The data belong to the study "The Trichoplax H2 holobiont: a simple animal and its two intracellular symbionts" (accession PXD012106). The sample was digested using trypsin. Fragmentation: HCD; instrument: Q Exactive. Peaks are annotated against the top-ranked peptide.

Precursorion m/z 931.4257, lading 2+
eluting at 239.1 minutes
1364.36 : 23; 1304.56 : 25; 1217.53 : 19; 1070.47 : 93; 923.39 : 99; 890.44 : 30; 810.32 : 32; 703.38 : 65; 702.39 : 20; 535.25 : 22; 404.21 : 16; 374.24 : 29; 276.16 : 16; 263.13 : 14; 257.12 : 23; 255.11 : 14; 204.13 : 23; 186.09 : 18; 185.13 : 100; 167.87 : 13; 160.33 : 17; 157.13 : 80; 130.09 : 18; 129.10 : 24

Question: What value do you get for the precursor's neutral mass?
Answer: The m/z less the proton mass (1.00728), all multiplied by 2, is 1860.837 Da.

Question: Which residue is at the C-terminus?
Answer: Residue: lysine (K).

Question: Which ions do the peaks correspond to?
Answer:
b2	185.13
y7	923.39
y8	1070.47
a2	157.13
y6	810.32
y10	1304.56
y1-18	129.10
internal AAN	257.12
y4	535.25
y9	1217.53
y1-17	130.09
internal AN	186.09
y2	276.16
y3	404.21

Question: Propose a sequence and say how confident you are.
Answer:
#1 LAANSTSFFLC[Carbamidomethyl]DMQEK: confident